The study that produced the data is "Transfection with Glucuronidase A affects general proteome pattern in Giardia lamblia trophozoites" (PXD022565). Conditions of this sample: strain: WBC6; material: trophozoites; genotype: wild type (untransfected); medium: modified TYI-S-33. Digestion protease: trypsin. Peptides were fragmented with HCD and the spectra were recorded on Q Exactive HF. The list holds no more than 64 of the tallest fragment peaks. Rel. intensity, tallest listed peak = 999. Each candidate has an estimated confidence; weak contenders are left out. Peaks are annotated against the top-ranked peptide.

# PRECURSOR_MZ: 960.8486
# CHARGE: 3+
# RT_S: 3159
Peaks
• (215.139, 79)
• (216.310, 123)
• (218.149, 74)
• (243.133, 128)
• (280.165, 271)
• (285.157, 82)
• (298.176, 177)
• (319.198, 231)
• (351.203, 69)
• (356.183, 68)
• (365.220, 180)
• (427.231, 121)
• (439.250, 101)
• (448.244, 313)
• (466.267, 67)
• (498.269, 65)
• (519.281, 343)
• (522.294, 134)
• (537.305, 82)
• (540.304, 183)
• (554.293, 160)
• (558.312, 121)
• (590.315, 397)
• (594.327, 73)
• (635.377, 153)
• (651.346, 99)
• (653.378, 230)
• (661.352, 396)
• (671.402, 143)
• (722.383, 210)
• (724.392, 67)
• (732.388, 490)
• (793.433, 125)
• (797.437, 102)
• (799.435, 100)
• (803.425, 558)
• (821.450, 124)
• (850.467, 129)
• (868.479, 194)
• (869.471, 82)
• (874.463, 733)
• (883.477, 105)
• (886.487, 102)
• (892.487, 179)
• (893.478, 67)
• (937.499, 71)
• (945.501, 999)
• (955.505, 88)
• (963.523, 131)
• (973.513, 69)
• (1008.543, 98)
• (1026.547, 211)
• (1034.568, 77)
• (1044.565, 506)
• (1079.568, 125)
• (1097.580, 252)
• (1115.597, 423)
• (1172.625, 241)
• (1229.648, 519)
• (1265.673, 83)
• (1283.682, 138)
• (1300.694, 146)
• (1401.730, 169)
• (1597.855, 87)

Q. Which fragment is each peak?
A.
218.149  y2
319.198  y3
448.244  y4
519.281  y5
590.315  y6
661.352  y7
732.388  y8
803.425  y9
874.463  y10
945.501  y11
1172.625  y14
1229.648  y15
1300.694  y16
1401.730  y17
1597.855  y19
799.435  y19^2
883.477  y21^2
243.133  b2
558.312  b5
671.402  b6
886.487  b9
973.513  b10
1044.565  b11
1115.597  b12
1283.682  b14
439.250  b4-H2O
540.304  b5-H2O
653.378  b6-H2O
797.437  b8-H2O
868.479  b9-H2O
955.505  b10-H2O
1026.547  b11-H2O
1097.580  b12-H2O
1265.673  b14-H2O
215.139  a2
280.165  internal PVT-H2O
285.157  internal GGAV
298.176  internal PVT
365.220  internal PAPV
466.267  internal PAPVT
537.305  internal PAPVTA

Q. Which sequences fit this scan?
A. ELLTTLGSASAAPAPVTAGGAVAAAAAAAETAK
ID confidence: very strong

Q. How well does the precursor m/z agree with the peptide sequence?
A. Since the calculated m/z is 960.8486, the error works out to 0.0 ppm.

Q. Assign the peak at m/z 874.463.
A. m/z 874.463 is due to y10, that is, the last 10 residues (AAAAAAETAK), charge 1+.

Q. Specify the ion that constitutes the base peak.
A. The ion y11 gives the peak at m/z 945.501; it corresponds to the last 11 residues (AAAAAAAETAK), charge 1+.